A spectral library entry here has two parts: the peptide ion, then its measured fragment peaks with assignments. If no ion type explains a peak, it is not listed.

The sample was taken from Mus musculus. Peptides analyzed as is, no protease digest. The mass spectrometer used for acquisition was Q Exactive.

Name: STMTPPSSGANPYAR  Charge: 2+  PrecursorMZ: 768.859
104.053 <44> = imm(M)
185.092 <10> = internal-PS
189.087 <27> = b2
205.100 <15> = internal-TM-CO
233.095 <34> = internal-TM
302.116 <53> = b3-H2O
320.126 <15> = b3
403.163 <18> = b4-H2O
421.174 <35> = b4
506.272 <28> = y4
620.314 <13> = y5
748.372 <31> = y7
835.403 <31> = y8
922.436 <43> = y9
1001.470 <10> = y10-H2O
1019.489 <220> = y10
1098.532 <24> = y11-H2O
1099.516 <11> = y11-NH3
1116.543 <999> = y11
1217.590 <39> = y12
1330.618 <13> = y13-H2O
Estimated confidence: very high

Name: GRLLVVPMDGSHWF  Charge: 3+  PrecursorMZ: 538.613
110.071 <322> = imm(H)
120.081 <377> = imm(F)
159.091 <381> = imm(W)
166.086 <58> = y1
197.103 <41> = b2-NH3
214.130 <41> = b2
310.186 <50> = b3-NH3
352.164 <76> = y2
440.296 <275> = b4
488.700 <215> = y8 2+
610.438 <722> = a6
633.273 <106> = y5
638.432 <999> = b6
735.484 <52> = b7
748.299 <270> = y6
879.338 <188> = y7
976.390 <257> = y8
Estimated confidence: very high

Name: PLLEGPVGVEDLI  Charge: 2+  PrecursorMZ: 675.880
102.055 <102> = imm(E)
129.102 <307> = internal-VG-CO
132.102 <307> = y1
155.081 <36> = internal-GP
157.097 <175> = internal-VG
169.134 <58> = internal-PV-CO
183.149 <135> = a2
197.128 <31> = internal-PV
201.123 <242> = internal-VE-CO
211.144 <271> = b2
215.139 <38> = internal-LE-CO
227.066 <210> = internal-ED-H2O
229.118 <177> = internal-VE
243.133 <34> = internal-LE
245.076 <304> = internal-ED
245.186 <220> = y2
254.150 <64> = internal-GPV
286.139 <59> = internal-GVE
300.155 <27> = internal-LEG
324.227 <172> = b3
340.149 <34> = internal-EDL-H2O
344.145 <93> = internal-VED
358.160 <69> = internal-EDL
397.211 <28> = internal-LEGP
401.165 <231> = internal-GVED
425.276 <26> = a4
435.258 <22> = b4-H2O
453.271 <288> = b4
482.260 <23> = internal-PVGVE
489.252 <24> = y4
492.284 <27> = b5-H2O
510.292 <165> = b5
597.287 <153> = internal-PVGVED
607.346 <120> = b6
678.418 <164> = a7
688.396 <46> = b7-H2O
706.412 <521> = b7
735.441 <39> = a8
745.425 <72> = b8-H2O
763.433 <750> = b8
834.508 <114> = a9
844.494 <36> = b9-H2O
862.505 <476> = b9
991.538 <91> = b10
1009.508 <22> = y10-H2O
1088.551 <59> = b11-H2O
1106.569 <999> = b11
1219.661 <46> = b12
Estimated confidence: very high